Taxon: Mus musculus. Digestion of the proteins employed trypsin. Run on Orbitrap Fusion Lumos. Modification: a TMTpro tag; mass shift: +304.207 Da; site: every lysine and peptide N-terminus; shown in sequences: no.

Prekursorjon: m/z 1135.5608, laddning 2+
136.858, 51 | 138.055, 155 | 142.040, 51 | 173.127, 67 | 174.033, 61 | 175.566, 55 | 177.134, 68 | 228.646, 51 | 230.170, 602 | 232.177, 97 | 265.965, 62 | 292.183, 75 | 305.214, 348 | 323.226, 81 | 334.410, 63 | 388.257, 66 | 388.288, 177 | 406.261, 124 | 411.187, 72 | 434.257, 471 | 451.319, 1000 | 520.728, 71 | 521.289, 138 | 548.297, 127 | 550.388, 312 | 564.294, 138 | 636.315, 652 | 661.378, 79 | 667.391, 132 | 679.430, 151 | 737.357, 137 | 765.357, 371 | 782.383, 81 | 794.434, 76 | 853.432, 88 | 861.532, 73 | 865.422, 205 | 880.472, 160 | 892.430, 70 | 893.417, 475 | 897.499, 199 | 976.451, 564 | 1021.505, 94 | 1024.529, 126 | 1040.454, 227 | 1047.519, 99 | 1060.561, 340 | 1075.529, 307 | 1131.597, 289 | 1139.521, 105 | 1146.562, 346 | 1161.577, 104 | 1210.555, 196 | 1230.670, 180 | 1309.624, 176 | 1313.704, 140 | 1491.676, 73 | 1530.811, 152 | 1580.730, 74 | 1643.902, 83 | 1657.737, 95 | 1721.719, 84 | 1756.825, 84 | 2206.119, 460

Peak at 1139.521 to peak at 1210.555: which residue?
Taking the difference yields 71.034, in agreement with alanine (A), residue mass 71.037.

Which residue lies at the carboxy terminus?
It is lysine (K).

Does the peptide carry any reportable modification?
Yes, it bears oxidation on M6 and dioxidation on W10.

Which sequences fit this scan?
* ESDEQM[Oxidation]VAYW[Dioxidation]EVK	probable, 90%

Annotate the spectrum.
whole tag: 305.214
a(1): 406.261
b(1): 434.257
y(1): 451.319
b(2): 521.289
y(2): 550.388
b(3): 636.315
y(3): 679.430
b(4): 765.357
a(5): 865.422
y(4)-NH3: 880.472
b(5): 893.417
y(4): 897.499
b(6)-CH4SO: 976.451
b(6): 1040.454
y(5): 1060.561
b(7)-CH4SO: 1075.529
y(6): 1131.597
b(7): 1139.521
b(8)-CH4SO: 1146.562
b(8): 1210.555
y(7): 1230.670
b(9)-CH4SO: 1309.624
y(8)-CH4SO: 1313.704

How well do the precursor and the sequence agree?
0.0 ppm, based on a calculated m/z of 1135.5608.

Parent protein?
Phosphatidylcholine transfer protein (Pctp, P53808), residues 92 to 104.

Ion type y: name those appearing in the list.
y1, y2, y3, y4, y5, y6 and y7.

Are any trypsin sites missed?
Count: 0.